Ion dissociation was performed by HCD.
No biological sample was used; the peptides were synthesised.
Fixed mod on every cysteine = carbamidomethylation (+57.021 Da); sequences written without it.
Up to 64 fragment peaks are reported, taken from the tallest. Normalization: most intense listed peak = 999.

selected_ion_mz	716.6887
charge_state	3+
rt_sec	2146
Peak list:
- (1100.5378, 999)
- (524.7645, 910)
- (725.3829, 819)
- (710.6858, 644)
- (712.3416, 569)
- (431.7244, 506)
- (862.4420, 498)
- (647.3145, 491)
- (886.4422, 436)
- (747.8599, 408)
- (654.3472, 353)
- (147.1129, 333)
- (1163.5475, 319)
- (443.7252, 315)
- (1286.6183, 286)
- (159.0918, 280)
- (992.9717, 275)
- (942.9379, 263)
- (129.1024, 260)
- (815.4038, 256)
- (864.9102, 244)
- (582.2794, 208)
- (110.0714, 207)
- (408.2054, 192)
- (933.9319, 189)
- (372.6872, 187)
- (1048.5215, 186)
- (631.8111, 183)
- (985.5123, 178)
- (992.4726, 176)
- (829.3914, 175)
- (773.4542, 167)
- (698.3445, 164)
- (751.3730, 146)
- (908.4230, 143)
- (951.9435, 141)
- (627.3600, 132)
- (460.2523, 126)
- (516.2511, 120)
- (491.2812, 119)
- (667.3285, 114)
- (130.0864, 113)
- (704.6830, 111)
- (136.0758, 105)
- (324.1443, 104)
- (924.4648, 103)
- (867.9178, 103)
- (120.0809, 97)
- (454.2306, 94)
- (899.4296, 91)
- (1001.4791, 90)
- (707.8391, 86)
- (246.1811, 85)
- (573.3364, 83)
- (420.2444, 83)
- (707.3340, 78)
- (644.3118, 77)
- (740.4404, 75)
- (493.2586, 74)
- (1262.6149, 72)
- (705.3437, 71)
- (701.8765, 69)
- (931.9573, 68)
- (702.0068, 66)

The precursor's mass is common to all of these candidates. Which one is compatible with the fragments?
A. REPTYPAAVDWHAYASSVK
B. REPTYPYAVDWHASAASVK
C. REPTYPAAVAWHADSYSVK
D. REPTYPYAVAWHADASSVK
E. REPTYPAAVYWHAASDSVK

A. Ion matches (b and y): 34 for A, 9 for B, 21 for C, 13 for D and 20 for E.

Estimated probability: 0.99
Fragment ions:
m/z 147.1129: y1
m/z 246.1811: y2
m/z 420.2444: y4
m/z 491.2812: y5
m/z 654.3472: y6
m/z 725.3829: y7
m/z 862.4420: y8
m/z 431.7244: y8^2
m/z 1048.5215: y9
m/z 524.7645: y9^2
m/z 1163.5475: y10
m/z 582.2794: y10^2
m/z 1262.6149: y11
m/z 631.8111: y11^2
m/z 667.3285: y12^2
m/z 751.3730: y14^2
m/z 931.9573: y17^2
m/z 647.3145: b5
m/z 372.6872: b6^2
m/z 815.4038: b7
m/z 408.2054: b7^2
m/z 886.4422: b8
m/z 443.7252: b8^2
m/z 985.5123: b9
m/z 493.2586: b9^2
m/z 1100.5378: b10
m/z 1286.6183: b11
m/z 712.3416: b12^2
m/z 747.8599: b13^2
m/z 829.3914: b14^2
m/z 864.9102: b15^2
m/z 908.4230: b16^2
m/z 951.9435: b17^2
m/z 1001.4791: b18^2
m/z 129.1024: y1-H2O
m/z 130.0864: y1-NH3
m/z 516.2511: y9-NH3^2
m/z 942.9379: b17-H2O^2
m/z 992.4726: b18-H2O^2
m/z 992.9717: b18-NH3^2
m/z 710.6858: precursor-H2O^3
m/z 324.1443: internal-WH
m/z 454.2306: internal-PAAVD
m/z 110.0714: immonium H
m/z 136.0758: immonium Y
m/z 159.0918: immonium W